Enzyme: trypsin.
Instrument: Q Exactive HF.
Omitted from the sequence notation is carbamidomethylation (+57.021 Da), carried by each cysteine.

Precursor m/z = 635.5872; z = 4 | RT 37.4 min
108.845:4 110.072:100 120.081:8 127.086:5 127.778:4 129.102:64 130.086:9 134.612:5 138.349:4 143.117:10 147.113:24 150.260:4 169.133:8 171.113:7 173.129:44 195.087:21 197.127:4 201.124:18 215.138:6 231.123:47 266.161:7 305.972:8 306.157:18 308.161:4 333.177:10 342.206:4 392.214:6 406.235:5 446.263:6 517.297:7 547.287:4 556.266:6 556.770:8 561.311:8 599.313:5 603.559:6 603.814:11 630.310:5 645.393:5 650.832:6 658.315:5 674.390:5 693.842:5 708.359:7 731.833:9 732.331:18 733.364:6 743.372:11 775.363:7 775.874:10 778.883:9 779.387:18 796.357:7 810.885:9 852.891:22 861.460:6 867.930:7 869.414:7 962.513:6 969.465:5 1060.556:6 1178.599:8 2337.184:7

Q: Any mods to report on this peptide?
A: Nope.

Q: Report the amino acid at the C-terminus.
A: Lysine (K).

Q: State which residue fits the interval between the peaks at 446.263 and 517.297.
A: The observed gap, 71.034, agrees with the residue mass of alanine (A), 71.037.

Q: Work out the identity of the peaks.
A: 110.072 is immonium H; 129.102 is y1-H2O; 130.086 is y1-NH3; 147.113 is y1; 266.161 is b2; 306.157 is b3-NH3; 333.177 is y3; 446.263 is y4; 517.297 is y5; 603.559 is y23++++; 603.814 is y23++++ isotope; 645.393 is y6; 658.315 is y12++; 693.842 is y13++; 861.460 is y8; 869.414 is y16++; 962.513 is y9; 1060.556 is y20++; 1178.599 is y11

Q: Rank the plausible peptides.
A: KHGPVGLLHVDAHTDTTDKALGEK (0.99)